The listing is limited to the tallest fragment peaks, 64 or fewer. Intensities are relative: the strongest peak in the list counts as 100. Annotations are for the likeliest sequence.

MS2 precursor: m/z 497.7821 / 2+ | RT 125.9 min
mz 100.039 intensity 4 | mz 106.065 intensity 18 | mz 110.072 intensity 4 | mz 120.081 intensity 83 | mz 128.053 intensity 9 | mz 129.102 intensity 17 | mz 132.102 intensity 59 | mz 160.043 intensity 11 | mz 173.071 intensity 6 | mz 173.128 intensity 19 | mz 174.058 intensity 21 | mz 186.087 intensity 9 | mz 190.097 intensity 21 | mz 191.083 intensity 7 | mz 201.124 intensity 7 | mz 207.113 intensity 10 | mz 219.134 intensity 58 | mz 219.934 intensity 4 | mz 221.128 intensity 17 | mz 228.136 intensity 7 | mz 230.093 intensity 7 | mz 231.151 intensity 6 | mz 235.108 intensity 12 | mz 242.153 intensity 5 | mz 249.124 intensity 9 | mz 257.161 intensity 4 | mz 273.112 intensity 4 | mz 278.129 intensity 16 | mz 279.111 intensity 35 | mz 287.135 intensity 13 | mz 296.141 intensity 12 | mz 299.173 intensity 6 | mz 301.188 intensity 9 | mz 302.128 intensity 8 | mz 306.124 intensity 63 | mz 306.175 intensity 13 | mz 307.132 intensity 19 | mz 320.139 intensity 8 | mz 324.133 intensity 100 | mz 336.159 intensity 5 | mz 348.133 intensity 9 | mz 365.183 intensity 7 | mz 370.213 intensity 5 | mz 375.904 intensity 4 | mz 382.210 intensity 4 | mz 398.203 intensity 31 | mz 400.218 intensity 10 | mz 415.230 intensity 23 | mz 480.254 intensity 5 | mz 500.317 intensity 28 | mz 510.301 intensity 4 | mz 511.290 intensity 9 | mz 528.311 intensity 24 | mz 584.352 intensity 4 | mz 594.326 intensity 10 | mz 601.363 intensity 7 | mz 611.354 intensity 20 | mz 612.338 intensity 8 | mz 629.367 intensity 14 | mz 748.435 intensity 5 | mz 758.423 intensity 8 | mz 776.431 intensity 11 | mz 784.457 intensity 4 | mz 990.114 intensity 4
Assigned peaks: 132.102 [y1+], 219.134 [y2+], 301.188 [b3+], 415.230 [b4+], 528.311 [b5+], 629.367 [b6+], 776.431 [b7+], 201.124 [y2-H2O+], 398.203 [b4-NH3+], 510.301 [b5-H2O+], 511.290 [b5-NH3+], 611.354 [b6-H2O+], 612.338 [b6-NH3+], 758.423 [b7-H2O+], 500.317 [a5+], 601.363 [a6+], 748.435 [a7+], 287.135 [internal-TAN], 299.173 [internal-ANI], 400.218 [internal-TANI], 120.081 [immonium F]
Candidate sequences:
1) KTANITFSL [confident, 99%]
Modified residues: none | Formula: C45H75N11O14 | Theoretical neutral mass: 993.5495 Da | Intensity explained: 44% | Cleavages seen: 6 of 8 | Source protein: Serine/threonine-protein phosphatase 6 regulatory subunit 1 (PPP6R1, Q9UPN7) | Taxon: Homo sapiens | Order not shown by the fragments: K1-A3

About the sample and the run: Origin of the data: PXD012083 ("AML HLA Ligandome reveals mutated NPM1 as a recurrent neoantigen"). Origin (species): Homo sapiens. Conditions of this sample: material: peripheral blood mononuclear cells; clinical group: acute myeloid leukemia; extract: HLA-bound peptides (immunoprecipitation). These peptides were analyzed without prior protease digestion. Ions fragmented via HCD.